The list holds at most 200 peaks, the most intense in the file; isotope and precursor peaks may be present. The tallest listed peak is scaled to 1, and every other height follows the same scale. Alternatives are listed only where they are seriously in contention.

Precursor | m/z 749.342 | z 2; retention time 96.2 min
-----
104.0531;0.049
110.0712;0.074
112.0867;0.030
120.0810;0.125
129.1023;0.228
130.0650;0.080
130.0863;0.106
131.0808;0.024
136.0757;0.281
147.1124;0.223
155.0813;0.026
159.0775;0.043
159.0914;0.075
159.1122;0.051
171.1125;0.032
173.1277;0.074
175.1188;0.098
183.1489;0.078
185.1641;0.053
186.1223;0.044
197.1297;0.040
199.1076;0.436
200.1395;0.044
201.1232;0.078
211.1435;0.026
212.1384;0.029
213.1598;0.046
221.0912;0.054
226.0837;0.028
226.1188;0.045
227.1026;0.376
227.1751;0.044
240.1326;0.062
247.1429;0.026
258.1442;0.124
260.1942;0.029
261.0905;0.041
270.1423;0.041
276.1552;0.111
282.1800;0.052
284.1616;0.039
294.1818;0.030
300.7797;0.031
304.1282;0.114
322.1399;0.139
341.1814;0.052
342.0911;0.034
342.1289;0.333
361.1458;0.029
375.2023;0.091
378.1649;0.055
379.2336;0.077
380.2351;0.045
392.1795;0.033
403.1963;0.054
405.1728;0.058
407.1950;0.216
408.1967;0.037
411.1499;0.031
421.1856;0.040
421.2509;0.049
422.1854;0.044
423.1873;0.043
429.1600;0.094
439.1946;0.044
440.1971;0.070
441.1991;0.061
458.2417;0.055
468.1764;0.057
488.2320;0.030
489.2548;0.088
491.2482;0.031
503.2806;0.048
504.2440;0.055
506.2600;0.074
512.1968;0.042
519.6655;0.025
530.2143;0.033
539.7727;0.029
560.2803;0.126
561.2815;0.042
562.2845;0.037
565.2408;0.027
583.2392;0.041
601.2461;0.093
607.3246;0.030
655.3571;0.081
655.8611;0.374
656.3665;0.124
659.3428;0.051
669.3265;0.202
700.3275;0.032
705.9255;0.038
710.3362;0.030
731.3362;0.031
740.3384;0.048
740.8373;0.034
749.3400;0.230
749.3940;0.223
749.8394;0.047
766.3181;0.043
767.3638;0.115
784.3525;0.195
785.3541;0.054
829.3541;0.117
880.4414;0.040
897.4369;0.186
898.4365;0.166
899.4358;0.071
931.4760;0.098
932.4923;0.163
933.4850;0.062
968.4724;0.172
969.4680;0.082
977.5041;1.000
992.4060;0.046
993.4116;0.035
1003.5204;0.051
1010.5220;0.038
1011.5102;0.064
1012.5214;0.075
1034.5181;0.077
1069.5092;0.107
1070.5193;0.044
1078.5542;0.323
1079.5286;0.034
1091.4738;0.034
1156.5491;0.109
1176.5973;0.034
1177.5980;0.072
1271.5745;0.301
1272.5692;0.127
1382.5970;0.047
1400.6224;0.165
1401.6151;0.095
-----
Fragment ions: 147.1124 is y1 +K, 276.1552 is y2 +E, 407.1950 is y3 +M, 506.2600 is y4 +V, 669.3265 is y5 +Y, 784.3525 is y6 +D, 897.4369 is y7 +I, 968.4724 is y8 +A, 1156.5491 is y10 +ST, 1271.5745 is y11 +D, 1400.6224 is y12 +E, 227.1026 is b2 +PE, 342.1289 is b3 +D, 429.1600 is b4 +S, 601.2461 is b6 +TA, 829.3541 is b8 +ID, 129.1023 is y1-18, 130.0863 is y1-17, 258.1442 is y2-18, 1382.5970 is y12-18, 411.1499 is b4-18, 512.1968 is b5-18, 583.2392 is b6-18, 199.1076 is a2, 740.3384 is p-18^2, 749.3400 is p^2, 261.0905 is internal-ME, 378.1649 is internal-DYV, 392.1795 is internal-IDY, 491.2482 is internal-IDYV, 104.0531 is imm. M, 136.0757 is imm. Y, 408.1967 is y3 13C, 740.8373 is p-18^2 13C, 749.8394 is p^2 13C, 785.3541 is y6 13C, 898.4365 is y7 13C, 899.4358 is y7 13C2, 969.4680 is y8 13C, 1272.5692 is y11 13C, 1401.6151 is y12 13C
Putative IDs:
  PEDSTAIDYVMEK	secure, 99%
Modifications: none
Share of listed intensity explained: 44%
Bonds covered: 12 of 12
From protein: Uridine/cytidine kinase UKL1, chloroplastic (UKL2, Q9LK34)
Position in protein: 2-14
Likely also present: YGTVTPISGSDFVR/2 at m/z 749.88, with 175.1188 is y1, 221.0912 is b2, 322.1399 is b3, 767.3638 is y7, 977.5041 is y9, 1078.5542 is y10

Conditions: The biological source of the sample is Arabidopsis thaliana. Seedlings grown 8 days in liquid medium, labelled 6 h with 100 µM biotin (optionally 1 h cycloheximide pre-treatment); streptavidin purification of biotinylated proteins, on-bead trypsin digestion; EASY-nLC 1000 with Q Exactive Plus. Experimental condition: material: seedlings; time: 8 days growth, 6 h biotin labelling; medium: liquid medium; extract: streptavidin-purified biotinylated proteins, on-bead trypsin digest. Peptides were produced with trypsin as the protease. Spectra were acquired on Q Exactive Plus.